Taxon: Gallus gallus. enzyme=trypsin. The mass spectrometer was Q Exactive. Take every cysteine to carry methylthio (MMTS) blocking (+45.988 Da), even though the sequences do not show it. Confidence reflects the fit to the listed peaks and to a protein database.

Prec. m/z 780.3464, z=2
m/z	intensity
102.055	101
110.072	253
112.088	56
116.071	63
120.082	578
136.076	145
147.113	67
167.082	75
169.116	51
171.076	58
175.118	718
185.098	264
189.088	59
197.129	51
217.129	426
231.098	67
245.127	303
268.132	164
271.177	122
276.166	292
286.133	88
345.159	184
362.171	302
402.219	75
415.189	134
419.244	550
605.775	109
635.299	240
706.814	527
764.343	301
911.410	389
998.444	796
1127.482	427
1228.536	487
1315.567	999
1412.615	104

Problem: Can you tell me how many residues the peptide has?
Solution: 13 residues long.

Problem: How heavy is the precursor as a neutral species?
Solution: The expression (m/z − 1.00728) × 2 evaluates to 1558.678 Da.

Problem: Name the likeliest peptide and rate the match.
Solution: FPSTESFETEETR (confidence 0.99)

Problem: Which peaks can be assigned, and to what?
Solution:
- 102.055: Imm-E
- 112.088: Imm-R-NH3
- 120.082: Imm-F
- 171.076: int. ST-H2O
- 175.118: y1
- 189.088: int. ST
- 217.129: a2
- 231.098: int. TE
- 245.127: b2
- 276.166: y2
- 635.299: y5
- 706.814: y12 2+
- 764.343: y6
- 911.410: y7
- 998.444: y8
- 1127.482: y9
- 1228.536: y10
- 1315.567: y11
- 1412.615: y12

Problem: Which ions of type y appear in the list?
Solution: y1, y2, y5, y6, y7, y8, y9, y10, y11 and y12.

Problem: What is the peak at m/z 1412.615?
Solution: The signal at m/z 1412.615 corresponds to y12, namely the last 12 residues (PSTESFETEETR), charge 1+.

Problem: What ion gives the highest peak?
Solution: The identity of the m/z 1315.567 peak is y11: the last 11 residues (STESFETEETR), charge 1+.

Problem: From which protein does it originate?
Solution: Lysine--tRNA ligase (CHST4, A0A8V0Y121), residues 493 to 505 (other genes whose proteins hold it: 1).